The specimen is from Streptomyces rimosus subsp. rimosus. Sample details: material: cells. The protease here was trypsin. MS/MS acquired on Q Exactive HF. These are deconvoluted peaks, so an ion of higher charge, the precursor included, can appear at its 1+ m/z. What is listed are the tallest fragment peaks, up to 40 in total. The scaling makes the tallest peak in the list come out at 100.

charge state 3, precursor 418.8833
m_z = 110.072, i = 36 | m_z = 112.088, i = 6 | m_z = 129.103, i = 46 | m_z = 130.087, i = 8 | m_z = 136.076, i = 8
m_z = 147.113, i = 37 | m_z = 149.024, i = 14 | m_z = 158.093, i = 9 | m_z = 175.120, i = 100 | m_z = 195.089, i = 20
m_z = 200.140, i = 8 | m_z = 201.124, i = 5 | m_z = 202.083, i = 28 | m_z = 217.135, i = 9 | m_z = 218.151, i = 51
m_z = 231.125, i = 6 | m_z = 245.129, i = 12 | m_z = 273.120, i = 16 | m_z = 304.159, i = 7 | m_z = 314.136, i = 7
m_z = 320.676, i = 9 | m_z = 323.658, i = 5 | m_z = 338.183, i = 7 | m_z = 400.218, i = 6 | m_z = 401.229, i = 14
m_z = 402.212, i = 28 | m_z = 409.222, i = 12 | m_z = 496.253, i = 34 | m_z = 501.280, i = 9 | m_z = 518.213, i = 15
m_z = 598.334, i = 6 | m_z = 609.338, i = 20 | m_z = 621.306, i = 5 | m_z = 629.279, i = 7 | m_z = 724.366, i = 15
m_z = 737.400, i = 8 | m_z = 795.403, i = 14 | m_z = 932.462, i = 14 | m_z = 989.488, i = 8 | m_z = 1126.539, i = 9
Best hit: KHGHADLSAYR
Probability: 0.99
Lower-ranked matches: none found
Molecular formula: C54H83N19O16 | Calculated monoisotopic mass: 1253.6265 Da | Share of listed intensity explained: 48% | Backbone bonds with an ion: 10 of 10 | Organism: Streptomyces rimosus
Fragment annotation: imm(H) at 110.072 | imm(R-17) at 112.088 | imm(Y) at 136.076 | y1-17 at 158.093 | y1 at 175.120 | internal-HG at 195.089 | internal-LS at 201.124 | b6^2 at 323.658 | y2 at 338.183 | y3 at 409.222 | y4 at 496.253 | y5 at 609.338 | b6-17 at 629.279 | y6 at 724.366 | y7 at 795.403 | y8 at 932.462 | y9 at 989.488 | y10 at 1126.539